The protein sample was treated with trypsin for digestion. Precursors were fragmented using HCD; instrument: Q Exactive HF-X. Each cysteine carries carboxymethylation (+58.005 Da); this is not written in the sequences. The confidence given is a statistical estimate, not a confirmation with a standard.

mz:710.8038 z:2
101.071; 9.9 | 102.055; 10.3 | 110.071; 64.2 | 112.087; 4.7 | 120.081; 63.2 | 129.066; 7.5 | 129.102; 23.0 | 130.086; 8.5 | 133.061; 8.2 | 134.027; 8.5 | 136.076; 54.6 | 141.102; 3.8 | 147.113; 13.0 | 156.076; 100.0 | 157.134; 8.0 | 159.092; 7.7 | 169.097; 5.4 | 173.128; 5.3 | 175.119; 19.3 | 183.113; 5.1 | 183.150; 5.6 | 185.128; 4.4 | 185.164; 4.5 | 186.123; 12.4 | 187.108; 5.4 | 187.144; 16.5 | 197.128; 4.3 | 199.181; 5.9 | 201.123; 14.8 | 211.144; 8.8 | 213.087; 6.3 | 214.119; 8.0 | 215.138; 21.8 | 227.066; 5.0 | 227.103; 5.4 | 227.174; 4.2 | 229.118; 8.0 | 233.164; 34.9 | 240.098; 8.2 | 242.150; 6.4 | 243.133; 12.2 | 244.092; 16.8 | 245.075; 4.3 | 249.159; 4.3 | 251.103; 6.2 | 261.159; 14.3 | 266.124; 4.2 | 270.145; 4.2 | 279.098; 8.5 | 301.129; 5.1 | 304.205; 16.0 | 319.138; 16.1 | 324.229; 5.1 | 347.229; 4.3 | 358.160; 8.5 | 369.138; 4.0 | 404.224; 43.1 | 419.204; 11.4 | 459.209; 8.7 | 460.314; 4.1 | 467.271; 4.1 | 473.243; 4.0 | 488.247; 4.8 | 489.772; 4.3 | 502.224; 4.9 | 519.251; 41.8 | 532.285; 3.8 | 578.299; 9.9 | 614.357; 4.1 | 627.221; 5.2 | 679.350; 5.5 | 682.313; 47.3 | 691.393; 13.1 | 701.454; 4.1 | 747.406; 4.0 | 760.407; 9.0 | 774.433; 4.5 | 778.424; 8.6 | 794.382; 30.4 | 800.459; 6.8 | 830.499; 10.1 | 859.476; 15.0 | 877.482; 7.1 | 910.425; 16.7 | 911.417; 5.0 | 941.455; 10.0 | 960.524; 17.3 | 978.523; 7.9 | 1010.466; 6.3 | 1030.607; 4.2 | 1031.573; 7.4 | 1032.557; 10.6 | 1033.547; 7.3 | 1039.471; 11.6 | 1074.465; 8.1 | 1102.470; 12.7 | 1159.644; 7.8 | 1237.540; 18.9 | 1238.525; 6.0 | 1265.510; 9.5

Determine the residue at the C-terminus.
Histidine (H)

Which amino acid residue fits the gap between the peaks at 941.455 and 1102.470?
For a gap of 161.015, the match is cysteine (C) with carboxymethylation, with residue mass 161.015.

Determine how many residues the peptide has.
Length: 10 residues.

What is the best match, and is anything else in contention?
1. RFDLFDFCYH: 99%

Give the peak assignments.
156.076 [y1]; 319.138 [y2]; 627.221 [y4]; 419.204 [b3]; 532.285 [b4]; 679.350 [b5]; 794.382 [b6]; 941.455 [b7]; 1102.470 [b8]; 1265.510 [b9]; 301.129 [y2-H2O]; 1074.465 [a8]; 110.071 [Imm-H]; 112.087 [Imm-R-NH3]; 120.081 [Imm-F]; 136.076 [Imm-Y]

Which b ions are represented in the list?
b3, b4, b5, b6, b7, b8 and b9.

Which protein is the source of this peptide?
Cytoplasmic FMR1-interacting protein 2 (Cyfip2, Q5SQX6, Mus musculus), residues 1172 to 1181 (shared; other genes: 1).